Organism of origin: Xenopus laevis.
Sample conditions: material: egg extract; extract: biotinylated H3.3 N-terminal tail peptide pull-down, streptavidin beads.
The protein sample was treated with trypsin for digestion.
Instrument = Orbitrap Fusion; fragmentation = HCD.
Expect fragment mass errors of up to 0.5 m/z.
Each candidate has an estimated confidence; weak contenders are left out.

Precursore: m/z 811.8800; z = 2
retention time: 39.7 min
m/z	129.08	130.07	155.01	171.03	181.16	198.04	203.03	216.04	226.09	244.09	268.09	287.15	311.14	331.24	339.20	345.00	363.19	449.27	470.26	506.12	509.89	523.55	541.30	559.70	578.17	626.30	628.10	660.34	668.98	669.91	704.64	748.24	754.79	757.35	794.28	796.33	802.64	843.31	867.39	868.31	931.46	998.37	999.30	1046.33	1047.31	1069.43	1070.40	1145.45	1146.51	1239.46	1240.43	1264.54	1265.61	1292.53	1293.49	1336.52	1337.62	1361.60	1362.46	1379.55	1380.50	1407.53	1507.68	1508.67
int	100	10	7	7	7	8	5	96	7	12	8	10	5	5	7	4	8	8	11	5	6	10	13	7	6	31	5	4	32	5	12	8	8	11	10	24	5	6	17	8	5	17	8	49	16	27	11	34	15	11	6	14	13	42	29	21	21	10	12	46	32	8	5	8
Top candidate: SQAPGLAMASMESGGTK (almost certain)
Calculated monoisotopic mass: 1621.7440 Da
Protein: Pleiotropic regulator 1 (plrg1.S, A0A1L8HLS8)
Residues: 160-176
Peak labels: 129.08 = y1-H2O | 216.04 = b2 | 668.98 = y14++ | 1069.43 = y11 | 796.33 = y8 | 1336.52 = y14 | 1337.62 = y14 13C | 998.37 = y10 | 867.39 = y9 | 704.64 = y15++ | 1070.40 = y11 13C | 1239.46 = y13 | 287.15 = b3 | 449.27 = y5 | 999.30 = y10 13C | 198.04 = b2-H2O | 868.31 = y9 13C | 1407.53 = y15 | 578.17 = y6 | 1240.43 = y13 13C